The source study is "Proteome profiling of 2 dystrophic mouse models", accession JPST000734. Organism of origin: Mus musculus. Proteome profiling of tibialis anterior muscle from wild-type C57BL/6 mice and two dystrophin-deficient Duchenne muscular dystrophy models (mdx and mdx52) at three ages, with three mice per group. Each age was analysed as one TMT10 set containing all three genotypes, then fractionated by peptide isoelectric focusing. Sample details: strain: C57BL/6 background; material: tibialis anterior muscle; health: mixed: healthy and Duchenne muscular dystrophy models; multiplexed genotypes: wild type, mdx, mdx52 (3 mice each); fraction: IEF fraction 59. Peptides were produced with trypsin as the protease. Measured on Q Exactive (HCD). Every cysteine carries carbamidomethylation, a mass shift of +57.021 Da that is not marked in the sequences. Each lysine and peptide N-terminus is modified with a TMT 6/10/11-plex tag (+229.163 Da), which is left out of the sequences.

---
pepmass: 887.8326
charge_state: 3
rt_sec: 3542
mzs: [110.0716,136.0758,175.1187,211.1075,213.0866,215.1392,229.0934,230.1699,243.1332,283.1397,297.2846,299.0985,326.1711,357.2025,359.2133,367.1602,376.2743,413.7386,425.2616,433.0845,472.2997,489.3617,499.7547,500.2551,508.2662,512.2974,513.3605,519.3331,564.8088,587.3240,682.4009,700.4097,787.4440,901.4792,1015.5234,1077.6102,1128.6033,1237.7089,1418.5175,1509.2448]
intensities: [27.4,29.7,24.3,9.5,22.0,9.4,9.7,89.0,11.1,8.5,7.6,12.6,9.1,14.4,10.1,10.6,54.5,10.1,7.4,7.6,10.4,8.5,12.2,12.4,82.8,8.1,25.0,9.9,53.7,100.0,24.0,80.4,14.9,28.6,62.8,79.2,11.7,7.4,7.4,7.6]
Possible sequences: {"ELDLSNNLLETLPANLGLSHLR": "high"}
Theoretical neutral mass: 2660.4700 Da | Share of listed intensity explained: 60% | Cleavages seen: 13 of 21 | Species: Mus musculus | Measured neutral mass: 2660.476 Da
Peak labels: y1+ (175.1187) | y3+ (425.2616) | y4+ (512.2974) | y6+ (682.4009) | y10+ (1077.6102) | b1+ (359.2133) | b2+ (472.2997) | b3+ (587.3240) | b4+ (700.4097) | b5+ (787.4440) | b6+ (901.4792) | b7+ (1015.5234) | b8+ (1128.6033) | internal-TL (215.1392) | internal-NN (229.0934) | internal-LE (243.1332) | internal-PAN (283.1397) | imm(H) (110.0716) | cleaved tag (230.1699)